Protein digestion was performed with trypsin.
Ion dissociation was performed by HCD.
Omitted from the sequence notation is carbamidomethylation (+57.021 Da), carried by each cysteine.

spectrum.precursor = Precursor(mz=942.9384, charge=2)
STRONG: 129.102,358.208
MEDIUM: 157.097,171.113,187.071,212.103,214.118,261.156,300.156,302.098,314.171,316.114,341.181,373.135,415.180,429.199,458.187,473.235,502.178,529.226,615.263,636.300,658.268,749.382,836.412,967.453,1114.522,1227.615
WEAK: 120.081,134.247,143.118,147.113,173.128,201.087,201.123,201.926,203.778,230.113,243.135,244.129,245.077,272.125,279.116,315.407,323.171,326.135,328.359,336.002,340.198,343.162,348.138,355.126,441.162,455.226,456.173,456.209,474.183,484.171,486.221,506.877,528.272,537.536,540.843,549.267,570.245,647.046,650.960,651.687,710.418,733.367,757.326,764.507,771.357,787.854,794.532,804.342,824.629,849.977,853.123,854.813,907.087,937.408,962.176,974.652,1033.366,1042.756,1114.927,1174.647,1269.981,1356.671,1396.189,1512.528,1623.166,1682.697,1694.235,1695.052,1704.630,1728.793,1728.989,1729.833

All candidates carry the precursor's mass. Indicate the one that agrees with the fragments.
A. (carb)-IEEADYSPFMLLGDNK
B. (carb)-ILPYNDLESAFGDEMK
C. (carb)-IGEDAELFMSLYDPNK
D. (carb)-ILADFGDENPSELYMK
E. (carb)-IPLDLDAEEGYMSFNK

Best fit: C

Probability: 0.99
Annotated peaks: 358.208 is y3, 129.102 is a1, 529.226 is b5, 473.235 is y4, 1114.522 is y9, 458.187 is b4, 302.098 is internal GED, 212.103 is internal PN, 157.097 is b1, 261.156 is y2, 187.071 is internal GE, 836.412 is y7, 214.118 is b2, 658.268 is b6, 373.135 is internal GEDA, 316.114 is internal EDA, 967.453 is y8, 636.300 is y5, 341.181 is y3-NH3, 1227.615 is y10, 749.382 is y6, 314.171 is internal AEL, 429.199 is internal DAEL, 343.162 is b3, 771.357 is b7, 147.113 is y1, 340.198 is y3-H2O, 201.087 is internal AE, 244.129 is y2-NH3, 245.077 is internal ED, 455.226 is y4-H2O, 279.116 is internal FM, 120.081 is immonium F, 1728.793 is y15, 201.123 is internal SL, 173.128 is internal SL-CO, 243.135 is internal EL, 456.209 is y4-NH3